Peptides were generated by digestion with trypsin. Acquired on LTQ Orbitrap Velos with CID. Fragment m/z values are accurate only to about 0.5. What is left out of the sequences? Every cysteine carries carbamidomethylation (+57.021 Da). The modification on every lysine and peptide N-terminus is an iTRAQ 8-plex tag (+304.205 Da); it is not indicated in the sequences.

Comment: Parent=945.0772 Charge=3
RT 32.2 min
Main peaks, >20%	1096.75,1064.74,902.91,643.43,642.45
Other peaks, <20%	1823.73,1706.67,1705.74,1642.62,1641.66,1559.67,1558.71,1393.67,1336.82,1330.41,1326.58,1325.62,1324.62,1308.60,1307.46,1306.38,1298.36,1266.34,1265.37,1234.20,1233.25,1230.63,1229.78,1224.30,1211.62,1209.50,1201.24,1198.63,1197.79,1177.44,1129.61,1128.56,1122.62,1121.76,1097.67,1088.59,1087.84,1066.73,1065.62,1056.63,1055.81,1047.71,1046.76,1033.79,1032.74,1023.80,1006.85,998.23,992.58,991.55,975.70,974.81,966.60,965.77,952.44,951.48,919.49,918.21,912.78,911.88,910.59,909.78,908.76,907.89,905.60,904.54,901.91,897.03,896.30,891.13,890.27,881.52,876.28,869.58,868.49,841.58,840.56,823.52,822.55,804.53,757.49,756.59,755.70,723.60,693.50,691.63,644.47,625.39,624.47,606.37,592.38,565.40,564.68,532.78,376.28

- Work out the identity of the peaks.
  y5+ at 642.45, y6+ +D at 757.49, y7+ +M[+15.9949] at 904.54, y8+ +S at 991.55, y9+ +H at 1128.56, y21++ at 1229.78, b1+ +A at 376.28, b3+ +SE at 592.38, b4+ +T at 693.50, b5+ +E at 822.55, b6+ +E at 951.48, b8+ +NG at 1122.62, b10+ +SD at 1324.62, b12+ +SF at 1558.71, b13+ +M[+15.9949] at 1705.74, b17++ at 1096.75, y5-NH3+ at 625.39, y5+ isotope at 643.43, b5+ isotope at 823.52, y7+ isotope at 905.60, b6+ isotope at 952.44, y8+ isotope at 992.58, y9+ isotope at 1129.61, b10+ isotope at 1325.62, b12+ isotope at 1559.67, b13+ isotope at 1706.67

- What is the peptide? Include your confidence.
  ASETEENGSDSFM[+15.9949]HSM[+15.9949]DPQLER
Match confidence: 0.99